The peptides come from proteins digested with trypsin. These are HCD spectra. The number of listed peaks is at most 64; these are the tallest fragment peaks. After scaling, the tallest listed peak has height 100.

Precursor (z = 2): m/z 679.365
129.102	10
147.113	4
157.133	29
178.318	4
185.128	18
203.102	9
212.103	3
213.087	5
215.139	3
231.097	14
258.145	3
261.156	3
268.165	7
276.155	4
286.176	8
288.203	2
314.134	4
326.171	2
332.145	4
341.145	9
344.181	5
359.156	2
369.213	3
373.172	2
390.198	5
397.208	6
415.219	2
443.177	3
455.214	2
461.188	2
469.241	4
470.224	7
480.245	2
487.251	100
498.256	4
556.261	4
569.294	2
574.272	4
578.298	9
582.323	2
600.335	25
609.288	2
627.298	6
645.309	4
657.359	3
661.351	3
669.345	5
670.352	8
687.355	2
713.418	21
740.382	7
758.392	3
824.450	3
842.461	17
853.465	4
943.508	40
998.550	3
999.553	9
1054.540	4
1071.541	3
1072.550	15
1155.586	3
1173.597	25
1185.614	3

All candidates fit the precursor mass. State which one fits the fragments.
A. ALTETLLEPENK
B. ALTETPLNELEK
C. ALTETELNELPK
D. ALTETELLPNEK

Pick D, ALTETELLPNEK. b and y ions matched to peaks: 11 for A, 9 for B, 12 for C and 15 for D.

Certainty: 0.99
Explained peaks: y1 147.113, y2 276.155, y3 390.198, y4 487.251, y5 600.335, y6 713.418, y7 842.461, y8 943.508, y9 1072.550, y10 1173.597, b2 185.128, b3 286.176, b4 415.219, b6 645.309, b7 758.392, y1-H2O 129.102, y2-H2O 258.145, y3-NH3 373.172, y4-H2O 469.241, y4-NH3 470.224, y5-H2O 582.323, y7-H2O 824.450, y9-H2O 1054.540, y10-H2O 1155.586, y10-H2O(2+) 578.298, b3-H2O 268.165, b4-H2O 397.208, b5-H2O 498.256, b6-H2O 627.298, b7-H2O 740.382, b8-H2O 853.465, a2 157.133, p-H2O(2+) 670.352, internal-TE-CO 203.102, internal-PN 212.103, internal-TE-H2O 213.087, internal-LT 215.139, internal-TE 231.097, internal-TET-H2O 314.134, internal-LTE-H2O 326.171, internal-TET 332.145, internal-PNE 341.145, internal-LTE 344.181, internal-TETE 461.188